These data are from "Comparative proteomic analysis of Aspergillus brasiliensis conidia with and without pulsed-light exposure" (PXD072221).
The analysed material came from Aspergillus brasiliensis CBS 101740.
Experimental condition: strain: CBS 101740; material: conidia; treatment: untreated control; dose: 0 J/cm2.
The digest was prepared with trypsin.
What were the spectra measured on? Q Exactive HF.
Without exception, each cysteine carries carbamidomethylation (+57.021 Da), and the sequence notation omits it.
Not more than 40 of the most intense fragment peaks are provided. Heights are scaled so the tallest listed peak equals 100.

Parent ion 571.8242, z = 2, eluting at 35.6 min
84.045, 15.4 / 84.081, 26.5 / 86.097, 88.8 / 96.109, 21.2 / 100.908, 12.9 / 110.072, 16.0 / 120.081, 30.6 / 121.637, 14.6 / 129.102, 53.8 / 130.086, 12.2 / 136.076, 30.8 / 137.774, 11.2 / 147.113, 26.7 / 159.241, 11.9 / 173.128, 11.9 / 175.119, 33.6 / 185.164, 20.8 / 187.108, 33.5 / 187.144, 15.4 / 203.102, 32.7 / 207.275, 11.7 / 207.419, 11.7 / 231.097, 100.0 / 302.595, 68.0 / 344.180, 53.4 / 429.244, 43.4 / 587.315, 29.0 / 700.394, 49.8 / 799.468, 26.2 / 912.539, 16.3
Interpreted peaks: 84.045 is Imm-E-H2O, 84.081 is Imm-K-NH3, 86.097 is Imm-L/I, 129.102 is y1-H2O, 130.086 is y1-NH3, 147.113 is y1, 187.108 is y2-NH3, 203.102 is a2, 231.097 is b2, 344.180 is b3, 429.244 is y5, 587.315 is y7, 700.394 is y8, 799.468 is y9, 912.539 is y10
Candidates:
1. TELVIASPAGGK [near certain]
Modifications: none; Backbone bonds with an ion: 6 of 11; Protein match: D-lactate dehydratase (ASPBRDRAFT_55425, A0A1L9UKH0); Organism: Aspergillus brasiliensis